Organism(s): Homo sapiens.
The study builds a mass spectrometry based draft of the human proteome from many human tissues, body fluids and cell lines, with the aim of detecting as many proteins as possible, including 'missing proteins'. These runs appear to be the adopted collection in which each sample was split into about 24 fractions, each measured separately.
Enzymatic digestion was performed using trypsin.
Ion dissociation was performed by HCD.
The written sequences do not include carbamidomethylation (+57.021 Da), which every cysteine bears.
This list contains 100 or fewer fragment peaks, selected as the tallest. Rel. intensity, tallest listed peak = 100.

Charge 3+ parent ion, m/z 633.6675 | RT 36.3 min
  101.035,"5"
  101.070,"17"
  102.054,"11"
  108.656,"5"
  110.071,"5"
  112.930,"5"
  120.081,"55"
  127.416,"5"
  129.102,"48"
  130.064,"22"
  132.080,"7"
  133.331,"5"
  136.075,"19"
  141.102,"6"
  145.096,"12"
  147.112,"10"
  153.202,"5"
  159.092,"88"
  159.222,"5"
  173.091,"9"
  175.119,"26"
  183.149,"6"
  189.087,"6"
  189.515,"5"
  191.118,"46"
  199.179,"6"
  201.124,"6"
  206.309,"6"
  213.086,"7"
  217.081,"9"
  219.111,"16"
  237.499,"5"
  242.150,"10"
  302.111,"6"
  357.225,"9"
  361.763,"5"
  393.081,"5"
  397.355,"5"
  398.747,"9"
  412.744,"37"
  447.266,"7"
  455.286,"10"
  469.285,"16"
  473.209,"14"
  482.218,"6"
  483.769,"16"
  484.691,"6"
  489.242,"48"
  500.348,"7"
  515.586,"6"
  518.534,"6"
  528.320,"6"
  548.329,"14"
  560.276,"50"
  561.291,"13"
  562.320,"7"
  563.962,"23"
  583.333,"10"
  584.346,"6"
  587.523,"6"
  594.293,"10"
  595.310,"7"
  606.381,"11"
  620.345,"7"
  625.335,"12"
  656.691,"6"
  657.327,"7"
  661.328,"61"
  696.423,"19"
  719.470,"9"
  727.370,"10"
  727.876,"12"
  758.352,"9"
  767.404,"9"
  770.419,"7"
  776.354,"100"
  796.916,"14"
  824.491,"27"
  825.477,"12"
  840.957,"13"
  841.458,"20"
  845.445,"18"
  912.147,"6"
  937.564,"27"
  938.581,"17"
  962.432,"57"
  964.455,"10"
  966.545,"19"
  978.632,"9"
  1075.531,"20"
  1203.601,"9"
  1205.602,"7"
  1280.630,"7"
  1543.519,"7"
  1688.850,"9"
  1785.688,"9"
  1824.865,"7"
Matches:
- AFKVHLQLWDTAGQER	firm
Mods: none
Formula: C86H131N25O24
Monoisotopic mass: 1897.9799 Da
Precursor error: +0.4 ppm
Intensity explained: 59%
Cleavages seen: 11 of 15
From protein: Ras-related protein Rab-27B (RAB27B, O00194)
Taxon: Homo sapiens
What each peak is: 101.07 = imm Q | 102.05 = imm E | 110.07 = imm H | 120.08 = imm F | 145.10 = internal-TA-28 | 159.09 = imm W | 173.09 = internal-TA | 175.12 = y1 | 189.09 = internal-DT-28 | 191.12 = a2 | 217.08 = internal-DT | 219.11 = b2 | 242.15 = internal-LQ | 302.11 = internal-WD | 412.74 = b7^2 | 469.29 = b8^2 | 473.21 = y8-17^2 | 489.24 = y4 | 560.28 = y5 | 562.32 = b9^2 | 583.33 = b5 | 661.33 = y6 | 696.42 = b6 | 727.37 = y12^2 | 727.88 = y12^2 M+1 | 758.35 = y7-18 | 776.35 = y7 | 824.49 = b7 | 840.96 = y14^2 | 841.46 = y14^2 M+1 | 937.56 = b8 | 962.43 = y8 | 1075.53 = y9